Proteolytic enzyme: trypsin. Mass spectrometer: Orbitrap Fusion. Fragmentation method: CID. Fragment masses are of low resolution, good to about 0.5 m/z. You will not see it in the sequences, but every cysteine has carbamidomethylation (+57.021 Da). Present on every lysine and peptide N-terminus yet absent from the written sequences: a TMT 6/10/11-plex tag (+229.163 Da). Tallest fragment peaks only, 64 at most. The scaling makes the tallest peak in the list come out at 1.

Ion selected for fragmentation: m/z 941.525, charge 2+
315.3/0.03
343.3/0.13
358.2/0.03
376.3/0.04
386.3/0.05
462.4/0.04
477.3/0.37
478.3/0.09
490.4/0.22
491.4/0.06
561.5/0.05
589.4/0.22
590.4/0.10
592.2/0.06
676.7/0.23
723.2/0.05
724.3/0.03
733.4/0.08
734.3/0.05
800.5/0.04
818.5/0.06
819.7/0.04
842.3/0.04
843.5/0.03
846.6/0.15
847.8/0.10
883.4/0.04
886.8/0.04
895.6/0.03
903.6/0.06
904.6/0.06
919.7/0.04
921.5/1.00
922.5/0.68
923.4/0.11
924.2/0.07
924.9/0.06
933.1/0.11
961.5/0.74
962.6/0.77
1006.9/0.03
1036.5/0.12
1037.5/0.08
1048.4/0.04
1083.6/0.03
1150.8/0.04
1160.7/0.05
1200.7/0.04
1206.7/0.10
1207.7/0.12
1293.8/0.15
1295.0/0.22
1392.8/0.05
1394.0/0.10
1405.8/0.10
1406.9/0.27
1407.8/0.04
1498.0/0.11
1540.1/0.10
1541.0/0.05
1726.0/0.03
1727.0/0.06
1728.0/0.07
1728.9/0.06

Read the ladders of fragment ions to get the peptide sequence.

The precursor is at m/z 941.525, its charge is 2+, and its neutral mass is 1881.035 Da.

y ladder, read from the C-terminal end, beginning with water plus a proton (19.018):
y1 376.3: +357.3 = K(+229.16)
y2 477.3: +101.0 = T
y3 592.2: +114.9 = D
y 921.5: +329.3 = a gap, not read here
y 1036.5: +115.0 = D
y 1206.7: +170.2 = possibly A + V, or G + L/I
y 1293.8: +87.1 = S
y 1392.8: +99.0 = V
y 1540.1: +147.3 = F
Delta mass, final y ion to intact peptide (MH+): 341.9 = L/I with the terminal +229.16

We read the b series from the N-terminus, starting from a proton (1.007):
b1 343.3: +342.3 = L/I with the terminal +229.16
b2 490.4: +147.1 = F
b3 589.4: +99.0 = V
b4 676.7: +87.3 = S
b5 733.4: +56.7 = G
b6 846.6: +113.2 = L/I
b7 961.5: +114.9 = D
b 1405.8: +444.3 = possibly K(+229.16) + S
Subtract the last b ion from the whole peptide (MH+, less water): 458.2 = possibly K(+229.16) + T

These singly charged ions give only part of the sequence: LFVSGLD{329.3}DTK. L = Leu or Ile.

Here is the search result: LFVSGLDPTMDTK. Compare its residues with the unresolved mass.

329.3 = PTM (calculated 329.141)
Whole peptide: calculated 1881.032 Da, measured 1881.035.

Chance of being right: 99%
Ions assigned:
mz,ion
921.5,y6
961.5,b7
922.5,y6 13C
477.3,y2
676.7,b4
490.4,b2
589.4,b3
846.6,b6
1293.8,y10
343.3,b1
1036.5,y7
1405.8,b11
1540.1,y12
590.4,b3 13C
1206.7,y9
478.3,y2 13C
733.4,b5
1037.5,y7 13C
592.2,y3
903.6,y6-H2O
491.4,b2 13C
818.5,a6
1541.0,y12 13C
1392.8,y11
734.3,b5 13C
561.5,a3
376.3,y1
462.4,a2
358.2,y1-H2O
315.3,a1